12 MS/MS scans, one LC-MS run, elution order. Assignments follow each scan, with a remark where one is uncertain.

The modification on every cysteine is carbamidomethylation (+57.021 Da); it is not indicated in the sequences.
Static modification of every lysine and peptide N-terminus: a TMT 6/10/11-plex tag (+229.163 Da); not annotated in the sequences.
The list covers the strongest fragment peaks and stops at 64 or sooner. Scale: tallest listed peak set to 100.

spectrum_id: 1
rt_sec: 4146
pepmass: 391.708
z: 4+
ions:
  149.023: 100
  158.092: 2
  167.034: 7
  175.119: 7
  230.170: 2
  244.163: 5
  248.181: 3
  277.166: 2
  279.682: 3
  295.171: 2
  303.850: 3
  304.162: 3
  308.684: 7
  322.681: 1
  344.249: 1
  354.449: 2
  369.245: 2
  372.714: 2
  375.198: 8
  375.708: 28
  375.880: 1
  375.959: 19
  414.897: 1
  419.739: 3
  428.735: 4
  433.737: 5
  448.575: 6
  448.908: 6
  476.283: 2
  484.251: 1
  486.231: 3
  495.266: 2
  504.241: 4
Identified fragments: y1 +R = 175.119, y2 +E = 304.162, y3 +A = 375.198, y4 +E = 504.241, b3^2 +REE = 322.681, y1-NH3 = 158.092, y4-H2O = 486.231, precursor-CH4SO^4 = 375.708, cleaved tag = 230.170, precursor-CH4SO^4 isotope = 375.959
Candidates:
1. REEM(ox)RLEAER (confidence 0.90)

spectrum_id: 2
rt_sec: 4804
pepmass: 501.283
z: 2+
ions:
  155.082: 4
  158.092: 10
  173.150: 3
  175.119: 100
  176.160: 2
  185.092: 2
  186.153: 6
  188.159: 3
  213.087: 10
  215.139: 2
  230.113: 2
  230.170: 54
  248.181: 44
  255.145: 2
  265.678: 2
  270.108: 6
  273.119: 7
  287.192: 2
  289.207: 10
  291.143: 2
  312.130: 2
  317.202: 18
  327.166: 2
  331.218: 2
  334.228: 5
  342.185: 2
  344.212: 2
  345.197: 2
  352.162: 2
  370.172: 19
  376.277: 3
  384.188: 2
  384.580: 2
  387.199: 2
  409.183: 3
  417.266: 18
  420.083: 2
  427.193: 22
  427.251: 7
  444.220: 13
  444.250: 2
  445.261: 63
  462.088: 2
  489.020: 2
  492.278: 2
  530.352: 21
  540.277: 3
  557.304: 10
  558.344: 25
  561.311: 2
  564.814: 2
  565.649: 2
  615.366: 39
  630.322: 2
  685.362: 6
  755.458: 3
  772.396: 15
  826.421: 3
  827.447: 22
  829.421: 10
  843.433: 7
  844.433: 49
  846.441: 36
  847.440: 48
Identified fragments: y1 +R = 175.119, y3 +PD = 387.199, y4 +G = 444.220, y5 +I = 557.304, y6 +Q = 685.362, b1 +S = 317.202, b2 +Q = 445.261, b3 +I = 558.344, b4 +G = 615.366, b6 +PD = 827.447, y1-NH3 = 158.092, y2-NH3 = 273.119, y3-NH3 = 370.172, y4-NH3 = 427.193, y5-NH3 = 540.277, b2-H2O = 427.251, a1 = 289.207, a2 = 417.266, a3 = 530.352, precursor-H2O^2 = 492.278, internal-GP = 155.082, internal-PD-CO = 185.092, internal-PD = 213.087, internal-GPD = 270.108, cleaved tag = 230.170
Candidates:
1. SQIGPDR (confidence 0.98)

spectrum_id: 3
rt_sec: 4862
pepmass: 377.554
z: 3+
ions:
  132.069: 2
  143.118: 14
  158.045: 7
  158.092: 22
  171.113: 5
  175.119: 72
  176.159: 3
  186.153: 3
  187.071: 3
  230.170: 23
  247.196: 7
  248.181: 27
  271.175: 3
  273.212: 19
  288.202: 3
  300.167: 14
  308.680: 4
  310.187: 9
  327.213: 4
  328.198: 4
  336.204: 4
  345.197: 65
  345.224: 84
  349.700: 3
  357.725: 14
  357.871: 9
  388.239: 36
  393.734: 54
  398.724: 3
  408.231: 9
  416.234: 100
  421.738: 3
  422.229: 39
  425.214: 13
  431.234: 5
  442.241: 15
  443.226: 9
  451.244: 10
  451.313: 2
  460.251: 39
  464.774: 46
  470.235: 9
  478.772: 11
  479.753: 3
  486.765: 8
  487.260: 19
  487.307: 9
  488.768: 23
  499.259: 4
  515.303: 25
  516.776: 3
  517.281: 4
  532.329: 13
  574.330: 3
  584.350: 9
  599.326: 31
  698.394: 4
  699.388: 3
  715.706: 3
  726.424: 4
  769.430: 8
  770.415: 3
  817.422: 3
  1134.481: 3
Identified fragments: y1 +R = 175.119, y2 +L = 288.202, y3 +G = 345.224, y4 +D = 460.251, y5^2 +R = 308.680, y7^2 +AV = 393.734, b1 +D = 345.197, b2 +A = 416.234, b3 +V = 515.303, b4^2 +R = 336.204, b6^2 +DG = 422.229, b7^2 +L = 478.772, y1-NH3 = 158.092, y2-NH3 = 271.175, y3-H2O = 327.213, y3-NH3 = 328.198, y4-H2O = 442.241, y4-NH3 = 443.226, y5-NH3 = 599.326, y5-NH3^2 = 300.167, y6-NH3 = 698.394, y6-NH3^2 = 349.700, y7-NH3 = 769.430, a2 = 388.239, a3 = 487.307, internal-AV-CO = 143.118, internal-AV = 171.113, cleaved tag = 230.170
Candidates:
1. DAVRDGLR (confidence 0.99)

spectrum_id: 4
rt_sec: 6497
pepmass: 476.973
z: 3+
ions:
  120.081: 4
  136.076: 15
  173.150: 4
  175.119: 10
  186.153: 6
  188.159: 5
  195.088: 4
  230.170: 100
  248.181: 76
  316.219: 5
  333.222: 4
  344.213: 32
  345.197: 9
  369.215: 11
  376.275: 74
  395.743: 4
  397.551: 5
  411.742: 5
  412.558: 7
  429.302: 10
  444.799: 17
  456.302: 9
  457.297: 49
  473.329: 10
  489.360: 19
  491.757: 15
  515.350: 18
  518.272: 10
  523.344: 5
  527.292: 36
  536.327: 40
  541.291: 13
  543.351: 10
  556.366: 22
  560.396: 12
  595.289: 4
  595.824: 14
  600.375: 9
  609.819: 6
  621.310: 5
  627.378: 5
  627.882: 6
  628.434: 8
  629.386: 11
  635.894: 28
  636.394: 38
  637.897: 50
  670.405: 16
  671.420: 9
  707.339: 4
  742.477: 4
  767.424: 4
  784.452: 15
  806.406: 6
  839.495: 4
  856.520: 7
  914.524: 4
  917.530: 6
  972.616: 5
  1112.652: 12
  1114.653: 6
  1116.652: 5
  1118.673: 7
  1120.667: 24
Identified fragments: y1 +K = 376.275, y6 = 972.616, y7^2 +L = 543.351, b1 +N = 344.213, b2 +L = 457.297, b3 +V = 556.366, b4 +N = 670.405, b5 +N = 784.452, y2-NH3 = 515.350, y3-NH3 = 628.434, y4-NH3 = 742.477, y5-NH3 = 856.520, b5-NH3 = 767.424, a1 = 316.219, a2 = 429.302, cleaved tag = 230.170
Candidates:
1. NLVNNLRK (confidence 0.99)

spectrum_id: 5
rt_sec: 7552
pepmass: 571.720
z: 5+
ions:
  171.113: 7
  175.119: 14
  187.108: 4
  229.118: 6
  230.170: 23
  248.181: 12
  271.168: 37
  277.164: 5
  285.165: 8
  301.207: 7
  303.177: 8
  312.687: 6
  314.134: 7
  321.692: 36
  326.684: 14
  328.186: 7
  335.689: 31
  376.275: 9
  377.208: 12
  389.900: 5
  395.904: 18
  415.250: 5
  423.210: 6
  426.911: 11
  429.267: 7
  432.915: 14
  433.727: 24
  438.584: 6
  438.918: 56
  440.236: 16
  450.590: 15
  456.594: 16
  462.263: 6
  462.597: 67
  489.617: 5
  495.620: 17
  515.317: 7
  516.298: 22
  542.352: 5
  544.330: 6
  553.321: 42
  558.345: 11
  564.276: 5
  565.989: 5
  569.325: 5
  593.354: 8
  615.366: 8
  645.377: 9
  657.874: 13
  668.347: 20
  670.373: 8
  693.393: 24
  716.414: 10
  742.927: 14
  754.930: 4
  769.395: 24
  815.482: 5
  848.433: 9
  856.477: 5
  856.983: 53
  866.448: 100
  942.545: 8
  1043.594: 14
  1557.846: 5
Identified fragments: y1 +R = 175.119, y2 +Q = 303.177, y3 +H = 440.236, y4 +I = 553.321, y4^2 = 277.164, y5 +D = 668.347, y6 +T = 769.395, y7 +P = 866.448, y7^2 = 433.727, b1 +A = 301.207, b3 +GG = 415.250, b17^2 = 1043.594, y2-H2O = 285.165, y3-NH3 = 423.210, y7-H2O = 848.433, b5-CH4SO = 569.325, b6-CH4SO = 670.373, internal-PTD = 314.134, internal-VLD = 328.186, internal-GKE = 544.330, internal-KEA = 558.345, internal-PTDIH = 564.276, internal-GKEA = 615.366, internal-TGKE = 645.377, cleaved tag = 230.170
Candidates:
1. AGGM(ox)ATTGKEAVLDVIPTDIHQR (confidence 0.90)

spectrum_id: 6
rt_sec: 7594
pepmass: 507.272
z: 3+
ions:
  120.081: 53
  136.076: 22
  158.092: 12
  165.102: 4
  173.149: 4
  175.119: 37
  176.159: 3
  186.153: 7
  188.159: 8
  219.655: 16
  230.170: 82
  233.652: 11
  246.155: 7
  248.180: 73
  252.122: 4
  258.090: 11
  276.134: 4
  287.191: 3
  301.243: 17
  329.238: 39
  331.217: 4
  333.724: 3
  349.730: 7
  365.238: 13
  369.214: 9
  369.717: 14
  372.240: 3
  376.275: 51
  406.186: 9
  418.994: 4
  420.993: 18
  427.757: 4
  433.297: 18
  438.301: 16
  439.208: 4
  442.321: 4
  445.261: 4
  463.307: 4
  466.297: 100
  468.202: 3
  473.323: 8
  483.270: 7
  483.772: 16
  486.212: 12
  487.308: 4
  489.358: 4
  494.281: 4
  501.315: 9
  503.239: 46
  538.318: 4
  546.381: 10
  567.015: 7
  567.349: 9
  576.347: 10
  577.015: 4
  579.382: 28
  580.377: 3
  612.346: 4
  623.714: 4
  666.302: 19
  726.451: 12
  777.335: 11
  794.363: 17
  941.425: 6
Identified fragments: y1 +R = 175.119, y2 +A = 246.155, y3 +C = 406.186, y4 +P = 503.239, y4^2 = 252.122, y5 +Y = 666.302, y6 +Q = 794.363, y7 +F = 941.425, b1 +V = 329.238, b2 +H = 466.297, b2^2 = 233.652, b3 +L = 579.382, b4 +F = 726.451, b5^2 +Q = 427.757, y1-NH3 = 158.092, y4-NH3 = 486.212, y6-NH3 = 777.335, a1 = 301.243, a2 = 438.301, internal-PC = 258.090, internal-FQ = 276.134, immonium F = 120.081, immonium Y = 136.076, cleaved tag = 230.170
Candidates:
1. VHLFQYPCAR (confidence 0.99)

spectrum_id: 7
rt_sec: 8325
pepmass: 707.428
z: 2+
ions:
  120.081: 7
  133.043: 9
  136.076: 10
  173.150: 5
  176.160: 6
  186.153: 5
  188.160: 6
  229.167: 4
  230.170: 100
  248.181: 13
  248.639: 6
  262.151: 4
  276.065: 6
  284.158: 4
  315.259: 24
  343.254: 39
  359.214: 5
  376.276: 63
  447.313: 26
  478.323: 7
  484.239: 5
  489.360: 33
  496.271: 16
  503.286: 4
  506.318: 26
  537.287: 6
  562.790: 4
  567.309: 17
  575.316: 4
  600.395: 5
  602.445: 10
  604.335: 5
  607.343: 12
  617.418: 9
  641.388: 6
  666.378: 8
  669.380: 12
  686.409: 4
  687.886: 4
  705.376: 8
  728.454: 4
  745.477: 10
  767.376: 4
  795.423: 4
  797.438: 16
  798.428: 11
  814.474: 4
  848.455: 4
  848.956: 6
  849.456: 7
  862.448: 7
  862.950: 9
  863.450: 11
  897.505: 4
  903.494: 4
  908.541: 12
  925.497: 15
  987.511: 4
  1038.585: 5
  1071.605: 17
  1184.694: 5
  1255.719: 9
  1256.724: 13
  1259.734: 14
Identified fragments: y1 +K = 376.276, y2 +L = 489.360, y3 +Q = 617.418, y4 +Q = 745.477, y5 +Y = 908.541, y6 +Y = 1071.605, b1 +L = 343.254, b2 +Y = 506.318, b3 +Y = 669.380, b4 +Q = 797.438, b5 +Q = 925.497, b6 +L = 1038.585, y3-NH3 = 600.395, y4-NH3 = 728.454, a1 = 315.259, a2 = 478.323, a3 = 641.388, a5 = 897.505, immonium Y = 136.076, cleaved tag = 230.170
Candidates:
1. LYYQQLK (confidence 0.99)

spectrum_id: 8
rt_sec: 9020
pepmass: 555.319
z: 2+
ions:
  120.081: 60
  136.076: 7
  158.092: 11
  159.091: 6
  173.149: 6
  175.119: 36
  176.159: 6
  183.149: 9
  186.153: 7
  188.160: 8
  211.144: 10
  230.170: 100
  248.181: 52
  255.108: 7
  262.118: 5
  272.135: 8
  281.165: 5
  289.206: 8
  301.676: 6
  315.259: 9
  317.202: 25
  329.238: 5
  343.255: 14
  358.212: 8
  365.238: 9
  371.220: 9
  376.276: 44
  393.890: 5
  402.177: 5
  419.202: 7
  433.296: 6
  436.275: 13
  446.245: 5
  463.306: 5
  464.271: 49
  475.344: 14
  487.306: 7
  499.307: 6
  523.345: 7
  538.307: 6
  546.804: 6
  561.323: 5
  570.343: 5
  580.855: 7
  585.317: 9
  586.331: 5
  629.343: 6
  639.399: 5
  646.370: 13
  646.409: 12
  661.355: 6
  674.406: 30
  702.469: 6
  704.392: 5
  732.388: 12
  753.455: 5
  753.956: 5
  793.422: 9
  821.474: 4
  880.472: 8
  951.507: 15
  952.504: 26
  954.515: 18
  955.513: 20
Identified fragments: y1 +R = 175.119, y5 = 646.370, b1 +S = 317.202, b2 +F = 464.271, b3 +P = 561.323, b4 +L = 674.406, b5 +F = 821.474, y1-NH3 = 158.092, y2-NH3 = 272.135, y3-NH3 = 419.202, y5-NH3 = 629.343, a1 = 289.206, a2 = 436.275, a4 = 646.409, precursor-NH3^2 = 546.804, internal-FPL = 358.212, immonium F = 120.081, cleaved tag = 230.170
Candidates:
1. SFPLFNR (confidence 0.99)

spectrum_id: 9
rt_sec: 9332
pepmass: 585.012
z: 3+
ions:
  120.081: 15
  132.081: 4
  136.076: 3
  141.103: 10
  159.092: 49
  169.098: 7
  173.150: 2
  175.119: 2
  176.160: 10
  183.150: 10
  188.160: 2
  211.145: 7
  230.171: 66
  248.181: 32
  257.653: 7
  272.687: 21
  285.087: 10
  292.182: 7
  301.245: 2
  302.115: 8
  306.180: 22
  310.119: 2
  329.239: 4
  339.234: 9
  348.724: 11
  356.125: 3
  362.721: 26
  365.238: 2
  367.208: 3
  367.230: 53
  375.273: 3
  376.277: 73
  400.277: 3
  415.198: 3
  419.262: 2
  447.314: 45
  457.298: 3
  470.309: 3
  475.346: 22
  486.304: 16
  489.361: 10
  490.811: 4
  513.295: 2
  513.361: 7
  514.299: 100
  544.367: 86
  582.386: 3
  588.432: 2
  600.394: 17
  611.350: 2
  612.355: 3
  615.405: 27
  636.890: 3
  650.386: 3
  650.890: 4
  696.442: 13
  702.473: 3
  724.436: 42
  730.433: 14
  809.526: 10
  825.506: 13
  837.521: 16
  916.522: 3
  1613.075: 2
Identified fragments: y1 +K = 376.277, y2 +A = 447.314, y3 +P = 544.367, y3^2 = 272.687, y4 +A = 615.405, y5 +D = 730.433, b1 +H = 367.230, b2 +F = 514.299, b2^2 = 257.653, b3 +P = 611.350, b3^2 = 306.180, b4 +L = 724.436, b4^2 = 362.721, b5 +L = 837.521, b5^2 = 419.262, a1 = 339.234, a2 = 486.304, a4 = 696.442, a5 = 809.526, internal-AP-CO = 141.103, internal-AP = 169.098, internal-PL-CO = 183.150, internal-PL = 211.145, internal-WD = 302.115, internal-LWD = 415.198, immonium F = 120.081, immonium W = 159.092, cleaved tag = 230.171
Candidates:
1. HFPLLWDAPAK (confidence 0.99)

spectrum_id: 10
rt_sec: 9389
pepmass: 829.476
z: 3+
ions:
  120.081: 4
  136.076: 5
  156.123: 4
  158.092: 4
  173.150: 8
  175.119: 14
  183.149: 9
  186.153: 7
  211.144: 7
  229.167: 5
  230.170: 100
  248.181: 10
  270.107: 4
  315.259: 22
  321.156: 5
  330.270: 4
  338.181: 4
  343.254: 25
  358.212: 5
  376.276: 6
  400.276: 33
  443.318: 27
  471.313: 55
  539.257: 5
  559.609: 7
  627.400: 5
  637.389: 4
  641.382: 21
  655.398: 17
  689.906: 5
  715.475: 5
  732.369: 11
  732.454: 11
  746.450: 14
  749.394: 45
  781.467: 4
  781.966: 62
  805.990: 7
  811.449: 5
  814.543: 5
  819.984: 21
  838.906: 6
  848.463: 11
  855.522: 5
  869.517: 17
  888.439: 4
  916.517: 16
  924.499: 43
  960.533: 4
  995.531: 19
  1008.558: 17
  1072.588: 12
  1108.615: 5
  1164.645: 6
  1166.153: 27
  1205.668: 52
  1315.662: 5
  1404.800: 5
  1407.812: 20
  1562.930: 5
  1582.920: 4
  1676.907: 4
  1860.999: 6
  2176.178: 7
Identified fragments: y1 +R = 175.119, y2 +Y = 338.181, y4 +SN = 539.257, y6 +PL = 749.394, y7 +V = 848.463, y8 +F = 995.531, y9 +I = 1108.615, y10 +P = 1205.668, y11 +K = 1562.930, y11^2 = 781.966, y14^2 +PGD = 916.517, y16^2 +PS = 1008.558, y18^2 +GA = 1072.588, b1 +L = 343.254, b2 +G = 400.276, b3 +A = 471.313, b5 +PS = 655.398, b8 +PGD = 924.499, b9^2 +K = 641.382, b10^2 +P = 689.906, b11^2 +I = 746.450, b12^2 +F = 819.984, b13^2 +V = 869.517, y1-NH3 = 158.092, y2-NH3 = 321.156, y6-NH3 = 732.369, b5-H2O = 637.389, a1 = 315.259, a3 = 443.318, a5 = 627.400, internal-PI-CO = 183.149, internal-PI = 211.144, internal-PGD = 270.107, internal-PIF = 358.212, internal-KPIF = 715.475, internal-PSPGDK = 811.449, immonium F = 120.081, immonium Y = 136.076, cleaved tag = 230.170
Candidates:
1. LGAPSPGDKPIFVPLSNYR (confidence 0.99)

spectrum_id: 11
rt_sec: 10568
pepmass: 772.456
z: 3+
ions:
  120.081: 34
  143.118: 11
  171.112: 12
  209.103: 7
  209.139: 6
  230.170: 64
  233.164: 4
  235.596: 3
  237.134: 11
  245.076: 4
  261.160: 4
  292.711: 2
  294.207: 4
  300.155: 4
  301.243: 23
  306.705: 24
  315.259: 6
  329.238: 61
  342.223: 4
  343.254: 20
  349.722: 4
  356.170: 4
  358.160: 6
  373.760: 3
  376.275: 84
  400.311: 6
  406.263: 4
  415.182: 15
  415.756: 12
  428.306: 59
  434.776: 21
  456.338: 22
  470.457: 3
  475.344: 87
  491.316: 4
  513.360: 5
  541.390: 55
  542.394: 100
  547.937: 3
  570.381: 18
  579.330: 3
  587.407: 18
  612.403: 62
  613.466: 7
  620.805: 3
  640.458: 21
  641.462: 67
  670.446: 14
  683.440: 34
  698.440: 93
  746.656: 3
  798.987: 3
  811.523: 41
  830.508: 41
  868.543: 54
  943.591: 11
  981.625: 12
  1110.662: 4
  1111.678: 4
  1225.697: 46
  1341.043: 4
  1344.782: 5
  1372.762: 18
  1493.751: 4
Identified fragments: y1 +K = 376.275, y2 +V = 475.344, y3 +H = 612.403, y3^2 = 306.705, y4 +A = 683.440, y4^2 = 342.223, y5 +F = 830.508, y5^2 = 415.756, y6 +I = 943.591, b1 +L = 343.254, b2 +L = 456.338, b3 +G = 513.360, b4 +G = 570.381, b5 +Q = 698.440, b6 +I = 811.523, b7 +G = 868.543, b8 +L = 981.625, b9 +E = 1110.662, b10 +D = 1225.697, b11 +F = 1372.762, a1 = 315.259, a5 = 670.446, internal-LG-CO = 143.118, internal-LG = 171.112, internal-AH = 209.103, internal-HV-CO = 209.139, internal-FI-CO = 233.164, internal-HV = 237.134, internal-ED = 245.076, internal-FI = 261.160, internal-GLE = 300.155, internal-FAH = 356.170, internal-LED = 358.160, internal-GLED = 415.182, immonium F = 120.081, cleaved tag = 230.170
Candidates:
1. LLGGQIGLEDFIFAHVK (confidence 0.80)
2. LLGGQLGLEDFIFAHVK (confidence 0.15)
Mass alone cannot separate the I and L versions.

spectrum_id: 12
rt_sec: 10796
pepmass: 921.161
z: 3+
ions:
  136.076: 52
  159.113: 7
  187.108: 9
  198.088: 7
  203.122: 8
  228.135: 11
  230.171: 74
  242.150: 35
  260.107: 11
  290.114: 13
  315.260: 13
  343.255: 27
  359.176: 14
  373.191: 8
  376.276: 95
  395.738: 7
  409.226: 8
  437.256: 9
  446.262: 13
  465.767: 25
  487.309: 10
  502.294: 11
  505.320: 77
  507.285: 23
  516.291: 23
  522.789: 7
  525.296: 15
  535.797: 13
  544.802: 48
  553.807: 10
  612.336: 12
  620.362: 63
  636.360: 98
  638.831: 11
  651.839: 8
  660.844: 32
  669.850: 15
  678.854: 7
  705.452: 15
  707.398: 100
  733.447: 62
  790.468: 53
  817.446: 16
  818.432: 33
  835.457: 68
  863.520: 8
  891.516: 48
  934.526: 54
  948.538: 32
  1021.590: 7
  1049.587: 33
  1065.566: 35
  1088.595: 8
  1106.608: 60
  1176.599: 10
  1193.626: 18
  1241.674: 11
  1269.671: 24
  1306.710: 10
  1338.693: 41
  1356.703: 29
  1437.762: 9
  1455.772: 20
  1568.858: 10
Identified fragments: y1 +K = 376.276, y2 +E = 505.320, y3 +M = 636.360, y4 +A = 707.398, y5 +Q = 835.457, y6 +V = 934.526, y7 +M = 1065.566, y8 +Q = 1193.626, y9 +L = 1306.710, b1 +I = 343.255, b3 +YN = 620.362, b4 +L = 733.447, b5 +G = 790.468, b6 +T = 891.516, b7 +G = 948.538, b8 +T = 1049.587, b9 +G = 1106.608, b10 +Y = 1269.671, b11 +S = 1356.703, b12 +V = 1455.772, b13 +L = 1568.858, y2-H2O = 487.309, y5-H2O = 817.446, y5-NH3 = 818.432, y5-H2O^2 = 409.226, y8-NH3 = 1176.599, b9-H2O = 1088.595, b11-H2O = 1338.693, b12-H2O = 1437.762, a1 = 315.260, a4 = 705.452, a6 = 863.520, a8 = 1021.590, a10 = 1241.674, internal-SV-CO = 159.113, internal-SV = 187.108, internal-NL = 228.135, internal-LQ = 242.150, internal-QM = 260.107, internal-QMV = 359.176, internal-LQM = 373.191, immonium Y = 136.076, cleaved tag = 230.171
Candidates:
1. IYNLGTGTGYSVLQMVQAMEK (confidence 0.99)

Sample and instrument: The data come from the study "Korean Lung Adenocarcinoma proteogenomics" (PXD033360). The biological material was derived from Homo sapiens. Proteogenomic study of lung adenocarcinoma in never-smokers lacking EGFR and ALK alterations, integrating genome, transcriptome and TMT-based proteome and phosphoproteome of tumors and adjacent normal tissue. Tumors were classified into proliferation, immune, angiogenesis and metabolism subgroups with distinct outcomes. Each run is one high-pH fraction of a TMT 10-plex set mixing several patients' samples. Sample details: material: lung tissue; clinical group: never-smoker lung adenocarcinoma without EGFR or ALK alteration; extract: tryptic peptides, high-pH reversed-phase fraction, global proteome; fraction: 23. Protease used: trypsin. Acquired on Q Exactive with HCD.